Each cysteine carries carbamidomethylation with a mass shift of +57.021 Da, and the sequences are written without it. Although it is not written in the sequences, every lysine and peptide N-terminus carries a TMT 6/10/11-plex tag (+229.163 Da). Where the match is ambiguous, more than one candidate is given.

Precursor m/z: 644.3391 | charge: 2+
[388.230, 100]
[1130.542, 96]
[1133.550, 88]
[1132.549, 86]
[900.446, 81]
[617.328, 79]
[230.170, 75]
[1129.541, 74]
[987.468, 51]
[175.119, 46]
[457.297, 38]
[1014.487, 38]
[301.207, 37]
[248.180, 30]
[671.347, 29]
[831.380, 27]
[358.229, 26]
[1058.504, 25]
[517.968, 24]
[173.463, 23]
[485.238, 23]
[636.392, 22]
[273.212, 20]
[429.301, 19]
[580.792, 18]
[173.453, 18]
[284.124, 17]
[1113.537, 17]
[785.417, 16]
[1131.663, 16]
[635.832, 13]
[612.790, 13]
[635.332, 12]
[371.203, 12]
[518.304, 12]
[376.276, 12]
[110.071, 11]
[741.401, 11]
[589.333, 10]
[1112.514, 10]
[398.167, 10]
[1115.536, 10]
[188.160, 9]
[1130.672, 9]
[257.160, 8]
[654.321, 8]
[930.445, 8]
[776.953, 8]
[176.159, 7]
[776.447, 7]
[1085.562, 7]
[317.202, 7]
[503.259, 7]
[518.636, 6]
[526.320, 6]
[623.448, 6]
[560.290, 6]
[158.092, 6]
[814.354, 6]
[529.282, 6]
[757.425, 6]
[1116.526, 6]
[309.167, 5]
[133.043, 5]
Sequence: AGVCPADNVR - 99%
PTMs: only the fixed ones | Monoisotopic mass: 1286.6604 Da | Bond coverage: 8 of 9 | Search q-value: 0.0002 | Protein match: WAP four-disulfide core domain protein 12 (WFDC12, Q8WWY7) | Position in protein: 31-40
Ion assignments: y3 (388.230) | b7 (900.446) | b4 (617.328) | cleaved tag (230.170) | y9 (987.468) | y1 (175.119) | b3 (457.297) | b8 (1014.487) | b1 (301.207) | y6 (671.347) | y7 (831.380) | b2 (358.229) | a1 (273.212) | a3 (429.301) | int. PAD (284.124) | b6 (785.417) | parent-H2O 2+ M+1 (635.832) | parent-H2O 2+ (635.332) | y3-NH3 (371.203) | a4 (589.333) | int. PADN (398.167) | y2-NH3 (257.160) | y6-NH3 (654.321) | y8 (930.445) | y4 (503.259) | y1-NH3 (158.092) | y7-NH3 (814.354) | a6 (757.425) | immonium C(cam) (133.043)

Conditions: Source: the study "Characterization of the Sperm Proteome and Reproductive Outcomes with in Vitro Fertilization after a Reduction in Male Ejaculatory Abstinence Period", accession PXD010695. The analysed material came from Homo sapiens. Experimental condition: material: sperm from semen; clinical group: normal. Proteolysis: trypsin. Mass spectrometer: Orbitrap Fusion. Fragmentation method: HCD.